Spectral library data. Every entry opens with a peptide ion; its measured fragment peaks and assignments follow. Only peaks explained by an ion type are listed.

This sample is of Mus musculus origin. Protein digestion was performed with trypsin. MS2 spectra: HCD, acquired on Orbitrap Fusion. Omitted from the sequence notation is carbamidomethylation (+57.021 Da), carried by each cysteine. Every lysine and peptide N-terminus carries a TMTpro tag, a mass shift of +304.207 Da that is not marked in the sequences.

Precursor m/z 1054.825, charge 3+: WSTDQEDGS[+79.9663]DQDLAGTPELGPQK
199.108|0.103 internal TP
227.103|0.324 internal PE
305.214|0.125 cleaved tag
338.720|0.194 y3++
340.187|0.183 internal PEL
451.320|0.458 y1
491.289|0.396 b1
536.820|0.402 y7++
579.379|0.096 y2
676.432|0.565 y3
679.375|0.113 b3
733.453|1.000 y4
794.404|0.269 b4
846.536|0.278 y5
922.463|0.203 b5
1051.499|0.253 b6
1072.633|0.593 y7
1166.530|0.282 b7
1212.695|0.097 y9-H2O
1230.693|0.111 y9
1650.688|0.090 b12-H3PO4
How sure: near certain

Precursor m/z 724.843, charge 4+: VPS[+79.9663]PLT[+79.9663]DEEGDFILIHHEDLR
110.071|0.132 imm(H)
120.081|0.069 imm(F)
175.119|0.105 y1
288.203|0.659 y2
305.215|0.102 cleaved tag
376.289|0.144 a1
403.699|0.130 y6++
404.283|1.000 b1
532.275|0.068 y4
570.356|0.136 b3-H3PO4
669.334|0.223 y5
806.393|0.332 y6
919.470|0.167 y7
1017.500|0.076 y17-H3PO4++
1032.563|0.164 y8
How sure: near certain

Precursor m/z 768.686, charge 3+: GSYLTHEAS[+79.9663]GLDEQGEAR
110.071|1.000 imm(H)
136.076|0.049 imm(Y)
158.093|0.025 y1-NH3
175.119|0.114 y1
211.119|0.036 internal TH-CO
229.130|0.030 y2-NH3
239.114|0.101 internal TH
246.156|0.196 y2
249.097|0.025 internal HE-H2O
267.109|0.092 internal HE
368.156|0.040 internal THE
432.221|0.061 y4
449.268|0.061 b2
473.259|0.131 b6-H2O++
482.265|0.159 b6++
537.780|0.025 b7-H2O++
546.786|0.255 b7++
560.278|0.095 y5
582.304|0.091 b8++
584.336|0.057 a3
612.331|0.290 b3
616.815|0.099 b9-H3PO4++
645.326|0.071 b10-H3PO4++
671.312|0.047 y6-H2O
689.321|0.253 y6
690.810|0.113 y13-H3PO4++
697.420|0.052 a4
725.416|0.340 b4
736.029|0.243 precursor-H3PO4+++
741.332|0.040 y14-H3PO4++
759.380|0.047 b12-H3PO4++
798.469|0.050 a5
804.347|0.149 y7
808.454|0.202 b5-H2O
823.905|0.028 b13-H3PO4++
826.463|0.566 b5
917.428|0.044 y8
974.455|0.164 y9
1043.475|0.215 y10-H3PO4
1114.513|0.482 y11-H3PO4
1243.556|0.315 y12-H3PO4
1380.615|0.099 y13-H3PO4
1481.663|0.044 y14-H3PO4
1482.664|0.049 y14-H3PO4 isotope
How sure: near certain